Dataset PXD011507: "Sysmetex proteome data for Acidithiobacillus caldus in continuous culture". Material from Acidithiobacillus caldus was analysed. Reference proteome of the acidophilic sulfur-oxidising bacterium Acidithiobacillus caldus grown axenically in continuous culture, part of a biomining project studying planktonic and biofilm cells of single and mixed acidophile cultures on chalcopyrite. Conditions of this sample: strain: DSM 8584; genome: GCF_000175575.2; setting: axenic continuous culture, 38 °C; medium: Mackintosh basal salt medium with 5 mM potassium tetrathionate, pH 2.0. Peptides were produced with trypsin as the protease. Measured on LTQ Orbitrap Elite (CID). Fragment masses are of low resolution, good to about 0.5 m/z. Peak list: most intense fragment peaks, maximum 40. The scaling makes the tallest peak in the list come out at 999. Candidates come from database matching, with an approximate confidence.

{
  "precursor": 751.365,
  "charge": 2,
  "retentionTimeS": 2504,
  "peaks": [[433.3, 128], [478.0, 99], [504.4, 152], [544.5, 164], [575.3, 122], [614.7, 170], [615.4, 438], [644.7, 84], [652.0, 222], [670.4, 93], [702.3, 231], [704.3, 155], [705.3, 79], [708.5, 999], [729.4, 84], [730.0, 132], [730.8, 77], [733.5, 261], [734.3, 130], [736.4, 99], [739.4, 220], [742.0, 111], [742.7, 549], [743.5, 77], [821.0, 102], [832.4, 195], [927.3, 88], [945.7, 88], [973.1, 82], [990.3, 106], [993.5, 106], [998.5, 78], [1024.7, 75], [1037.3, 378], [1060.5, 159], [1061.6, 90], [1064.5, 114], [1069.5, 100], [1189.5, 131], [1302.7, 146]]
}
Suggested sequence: AQLEDLQEAAEER
Assignment confidence: 0.99
Mods: none
Chemical formula: C61H100N18O26
Theoretical neutral mass: 1500.7056 Da
Intensity explained: 35%
Bond coverage: 8 of 12
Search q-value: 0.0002
Protein: YtxH domain-containing protein (BAE27_05645, A0A1E7YVF9)
Residues: 42-54
Organism: Acidithiobacillus caldus
Precursor neutral mass: 1500.715 Da
Ion assignments: parent-H2O++ 742.7; y11++ 652.0; y7+ 832.4; y9+ 1060.5; y6+ 704.3; y4+ 504.4; y11+ 1302.7; y10+ 1189.5; y3+ 433.3; y5+ 575.3; b10+ 1069.5; b6+ 670.4; y9+ iso1 1061.6; y6+ iso1 705.3; b9+ 998.5